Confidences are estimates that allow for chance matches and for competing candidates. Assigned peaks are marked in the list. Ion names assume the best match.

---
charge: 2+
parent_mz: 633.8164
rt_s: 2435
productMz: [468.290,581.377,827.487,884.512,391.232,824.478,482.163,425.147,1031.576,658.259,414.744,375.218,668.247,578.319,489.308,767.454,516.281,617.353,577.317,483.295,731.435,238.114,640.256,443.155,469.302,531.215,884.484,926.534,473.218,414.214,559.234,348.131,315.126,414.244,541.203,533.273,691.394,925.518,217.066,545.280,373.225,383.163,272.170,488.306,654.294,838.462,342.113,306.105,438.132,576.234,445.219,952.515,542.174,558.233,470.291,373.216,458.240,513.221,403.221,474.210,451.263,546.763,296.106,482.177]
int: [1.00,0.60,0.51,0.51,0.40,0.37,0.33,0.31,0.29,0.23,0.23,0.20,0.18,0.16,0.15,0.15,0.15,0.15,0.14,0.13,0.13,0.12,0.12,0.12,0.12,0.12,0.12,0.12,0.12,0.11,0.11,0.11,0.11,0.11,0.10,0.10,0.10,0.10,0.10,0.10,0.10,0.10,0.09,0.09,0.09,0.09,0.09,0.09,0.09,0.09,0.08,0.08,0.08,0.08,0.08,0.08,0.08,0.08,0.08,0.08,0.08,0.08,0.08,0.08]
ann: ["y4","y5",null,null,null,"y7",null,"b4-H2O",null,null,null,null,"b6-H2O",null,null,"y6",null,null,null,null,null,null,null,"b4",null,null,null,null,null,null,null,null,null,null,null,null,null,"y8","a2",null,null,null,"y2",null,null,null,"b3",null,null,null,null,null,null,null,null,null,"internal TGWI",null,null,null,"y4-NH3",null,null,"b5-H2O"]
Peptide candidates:
#1 C[+39.9949]TPTGWIPVPR (70%)

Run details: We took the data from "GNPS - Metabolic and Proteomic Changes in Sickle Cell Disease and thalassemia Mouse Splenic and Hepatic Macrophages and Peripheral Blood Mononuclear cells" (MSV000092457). Biological source: Mus musculus. Conditions of this sample: material: spleen macrophages; health: beta-thalassemia; genotype: Hbbth3/+ (heterozygous beta1/beta2 globin deletion). Digestion: trypsin. The measurements were made on timsTOF Pro 2.